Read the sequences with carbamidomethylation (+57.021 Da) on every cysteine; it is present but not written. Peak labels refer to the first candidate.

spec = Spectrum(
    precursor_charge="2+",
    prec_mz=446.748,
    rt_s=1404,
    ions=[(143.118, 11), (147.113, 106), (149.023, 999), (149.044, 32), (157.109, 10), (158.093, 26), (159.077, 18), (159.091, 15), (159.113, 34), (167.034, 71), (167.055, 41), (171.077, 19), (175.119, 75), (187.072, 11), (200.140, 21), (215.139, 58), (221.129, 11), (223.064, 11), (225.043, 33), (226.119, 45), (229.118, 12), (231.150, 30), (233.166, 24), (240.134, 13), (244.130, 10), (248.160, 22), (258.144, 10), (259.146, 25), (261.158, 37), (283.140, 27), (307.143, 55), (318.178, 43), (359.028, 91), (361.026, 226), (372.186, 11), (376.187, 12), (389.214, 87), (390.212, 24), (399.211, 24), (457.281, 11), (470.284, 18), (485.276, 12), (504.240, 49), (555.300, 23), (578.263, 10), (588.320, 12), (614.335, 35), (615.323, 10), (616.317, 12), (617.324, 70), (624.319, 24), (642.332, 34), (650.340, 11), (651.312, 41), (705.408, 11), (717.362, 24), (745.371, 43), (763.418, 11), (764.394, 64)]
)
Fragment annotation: {"y1": 147.113, "y2": 261.158, "y3": 318.178, "y4": 389.214, "y5": 504.240, "y6": 617.324, "y7": 764.394, "y2-NH3": 244.130, "y4-NH3": 372.186, "b2-NH3": 259.146, "b6-H2O": 614.335}
Possible identities:
- KFLDAGNK	secure, 99%
Chemical formula: C40H65N11O12
Explained intensity: 18%
Bonds covered: 7 of 7
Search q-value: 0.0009
Order not fixed by the main ion series: none

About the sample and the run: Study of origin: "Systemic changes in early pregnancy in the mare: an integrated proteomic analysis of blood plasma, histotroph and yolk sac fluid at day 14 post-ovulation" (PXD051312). The specimen is from Equus caballus. Enzymatic digestion was performed using trypsin. Peptides were fragmented with HCD.